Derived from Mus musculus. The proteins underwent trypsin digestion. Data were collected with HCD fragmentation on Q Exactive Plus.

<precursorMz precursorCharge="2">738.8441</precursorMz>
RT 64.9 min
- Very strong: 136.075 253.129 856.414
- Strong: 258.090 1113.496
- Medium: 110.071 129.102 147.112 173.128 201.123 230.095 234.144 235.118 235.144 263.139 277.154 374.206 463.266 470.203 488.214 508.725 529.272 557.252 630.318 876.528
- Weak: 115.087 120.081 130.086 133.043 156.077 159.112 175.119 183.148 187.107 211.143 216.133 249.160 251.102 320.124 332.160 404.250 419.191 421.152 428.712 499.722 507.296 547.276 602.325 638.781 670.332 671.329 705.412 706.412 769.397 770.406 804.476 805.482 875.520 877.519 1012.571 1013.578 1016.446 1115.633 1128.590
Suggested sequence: SLYPC[+57.0215]PETPQER
How sure: near certain, 99%
Mass error: +1.5 ppm
Bond coverage: 7 of 11
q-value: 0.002
Source protein: V-type proton ATPase 116 kDa subunit a 1 (Atp6v0a1, Q9Z1G4)
Protein positions: 250-261
Termini: one end was not made by the enzyme
Fragment matches:
y1: 175.119
y4: 529.272
y5: 630.318
y7: 856.414
y7^2: 428.712
y8: 1016.446
y8^2: 508.725
y9: 1113.496
y9^2: 557.252
y10^2: 638.781
b2: 201.123
y8-H2O^2: 499.722
a2: 173.128
internal LYP: 374.206
internal YPC[+57.0215]: 421.152
immonium C(cam): 133.043
immonium Y: 136.075